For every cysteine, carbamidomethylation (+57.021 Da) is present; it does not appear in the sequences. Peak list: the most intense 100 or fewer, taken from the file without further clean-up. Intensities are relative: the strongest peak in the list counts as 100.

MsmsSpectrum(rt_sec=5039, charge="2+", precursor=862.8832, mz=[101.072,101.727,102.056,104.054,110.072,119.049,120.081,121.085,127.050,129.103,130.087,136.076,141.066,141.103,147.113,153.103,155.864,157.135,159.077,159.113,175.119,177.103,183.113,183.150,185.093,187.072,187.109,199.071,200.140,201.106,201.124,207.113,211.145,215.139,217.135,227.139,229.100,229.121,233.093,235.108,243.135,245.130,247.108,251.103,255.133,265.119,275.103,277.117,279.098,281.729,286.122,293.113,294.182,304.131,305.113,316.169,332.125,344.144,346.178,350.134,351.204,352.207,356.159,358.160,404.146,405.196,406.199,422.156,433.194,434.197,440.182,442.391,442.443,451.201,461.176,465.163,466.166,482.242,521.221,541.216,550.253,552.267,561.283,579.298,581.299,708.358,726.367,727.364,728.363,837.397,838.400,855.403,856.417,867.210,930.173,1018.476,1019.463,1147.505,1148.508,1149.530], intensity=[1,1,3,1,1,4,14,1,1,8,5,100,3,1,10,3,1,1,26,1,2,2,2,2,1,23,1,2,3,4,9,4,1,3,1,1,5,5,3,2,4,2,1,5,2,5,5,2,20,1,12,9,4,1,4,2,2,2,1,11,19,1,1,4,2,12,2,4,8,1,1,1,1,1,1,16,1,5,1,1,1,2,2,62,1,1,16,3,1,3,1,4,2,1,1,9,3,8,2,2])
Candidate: DAYDIEYEFPMGFK
Reliability: firm
Mods: none
Formula: C81H109N15O25S
Cleavages seen: 12 of 13
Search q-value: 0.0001
Observed mass: 1723.752 Da
Ions assigned: 102.056 (imm E) | 104.054 (imm M) | 120.081 (imm F) | 121.085 (imm F iso1) | 129.103 (y1-H2O) | 130.087 (y1-NH3) | 136.076 (imm Y) | 147.113 (y1) | 159.077 (a2) | 187.072 (b2) | 201.106 (int(PM-CO)) | 201.124 (int(DI-CO)) | 207.113 (int(AY-CO)) | 215.139 (int(IE-CO)) | 217.135 (int(FP-CO)) | 229.100 (int(PM)) | 229.121 (int(DI)) | 235.108 (int(AY)) | 243.135 (int(IE)) | 245.130 (int(FP)) | 251.103 (int(YD-CO)) | 265.119 (int(EY-CO)) | 275.103 (int(EY-H2O)) | 277.117 (int(EF)) | 279.098 (int(YD)) | 286.122 (int(PMG)) | 293.113 (int(EY)) | 294.182 (y2) | 332.125 (b3-H2O) | 350.134 (b3) | 351.204 (y3) | 352.207 (y3 iso1) | 358.160 (int(DIE)) | 404.146 (int(EYE-H2O)) | 406.199 (int(IEY)) | 422.156 (int(EYE)) | 433.194 (int(FPMG)) | 434.197 (int(FPMG) iso1) | 440.182 (int(YEF)) | 465.163 (b4) | 466.166 (b4 iso1) | 482.242 (y4) | 579.298 (y5) | 726.367 (y6) | 837.397 (y7-H2O) | 838.400 (y7-H2O iso1) | 855.403 (y7) | 1018.476 (y8) | 1147.505 (y9) | 1148.508 (y9 iso1)

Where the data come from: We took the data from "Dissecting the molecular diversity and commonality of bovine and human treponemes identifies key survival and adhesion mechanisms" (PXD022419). The sample: organism: Treponema sp. T19; material: cell pellet. Peptides were produced with trypsin as the protease. Analysis was carried out on Q Exactive.